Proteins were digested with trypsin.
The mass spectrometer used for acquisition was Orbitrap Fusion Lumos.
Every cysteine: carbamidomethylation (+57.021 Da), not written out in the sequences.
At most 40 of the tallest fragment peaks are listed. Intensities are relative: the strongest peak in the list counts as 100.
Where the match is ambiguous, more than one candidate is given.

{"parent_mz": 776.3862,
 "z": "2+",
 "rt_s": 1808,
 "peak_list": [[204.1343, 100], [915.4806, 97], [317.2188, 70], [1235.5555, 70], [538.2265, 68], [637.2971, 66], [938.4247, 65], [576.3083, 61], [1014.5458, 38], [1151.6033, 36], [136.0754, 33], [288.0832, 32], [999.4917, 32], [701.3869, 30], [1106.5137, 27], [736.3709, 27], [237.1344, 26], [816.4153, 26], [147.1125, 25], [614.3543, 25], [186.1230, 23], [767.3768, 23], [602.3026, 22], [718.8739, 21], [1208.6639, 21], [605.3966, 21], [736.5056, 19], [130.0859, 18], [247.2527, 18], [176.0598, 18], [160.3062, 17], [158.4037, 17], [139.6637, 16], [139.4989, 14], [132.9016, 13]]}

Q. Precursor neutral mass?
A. The m/z less the proton mass (1.00728), all multiplied by 2, is 1550.758 Da.

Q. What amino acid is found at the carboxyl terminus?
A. Lysine, i.e. K.

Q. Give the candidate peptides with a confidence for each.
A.
1) DN(deam)GIHVVDSPAEIGK | 0.98

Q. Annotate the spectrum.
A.
  130.09 y1-17
  147.11 y1
  186.12 y2-18
  204.13 y2
  237.13 HV internal
  288.08 b3
  317.22 y3
  538.23 b5
  576.31 y11^2+
  614.35 y6
  637.30 b6
  701.39 y7
  718.87 y14^2+
  736.37 b7
  767.38 prec-18^2+
  816.42 y8
  915.48 y9
  938.42 b9
  1014.55 y10
  1106.51 b11
  1151.60 y11
  1235.56 b12

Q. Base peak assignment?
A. The ion observed at m/z 204.1343 is y2. It represents the last 2 residues (GK), charge 1+.

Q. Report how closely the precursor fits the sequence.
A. The m/z calculates to 776.3861, so the error is +0.1 ppm.